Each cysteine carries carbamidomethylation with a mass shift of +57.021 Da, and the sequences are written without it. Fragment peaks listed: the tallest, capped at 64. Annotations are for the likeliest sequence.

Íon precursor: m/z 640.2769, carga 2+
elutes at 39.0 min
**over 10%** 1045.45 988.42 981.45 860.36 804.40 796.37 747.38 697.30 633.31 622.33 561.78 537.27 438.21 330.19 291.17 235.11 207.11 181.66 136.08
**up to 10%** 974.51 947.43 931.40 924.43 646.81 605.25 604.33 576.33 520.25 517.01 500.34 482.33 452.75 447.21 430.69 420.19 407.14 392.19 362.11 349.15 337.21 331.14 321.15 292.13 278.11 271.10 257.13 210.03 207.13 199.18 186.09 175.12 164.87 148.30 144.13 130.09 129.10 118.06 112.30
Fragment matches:
ion	m/z
y1-H2O	129.10
y1-NH3	130.09
Imm-Y	136.08
GGA internal	186.09
a2	207.11
b2	235.11
YGG internal	278.11
y3	291.17
b3	292.13
b4-H2O	331.14
b4	349.15
a5	392.19
CVM(ox) internal	407.14
b5	420.19
y7++	430.69
y4	438.21
y5-NH3	520.25
y5	537.27
y6-CH4SO	633.31
y6	697.30
y7-CH4SO	796.37
y7	860.36
y9-CH4SO	924.43
y8	931.40
y10-CH4SO	981.45
y9	988.42
y10	1045.45
Candidates: {"AYGGAYCVM(ox)GSK": "almost certain, 99%"}
PTMs: oxidation on M9
Calculated monoisotopic mass: 1278.5373 Da
Error: +1.5 ppm
Intensity explained: 68%
Cleavages seen: 8 of 11
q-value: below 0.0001
Species: Mycobacterium tuberculosis
Precursor neutral mass: 1278.539 Da

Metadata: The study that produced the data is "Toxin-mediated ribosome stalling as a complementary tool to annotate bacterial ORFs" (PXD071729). Sampled organism(s): Mycobacterium tuberculosis H37Rv. Proteolytic enzyme: trypsin. Analysis was carried out on Orbitrap Eclipse.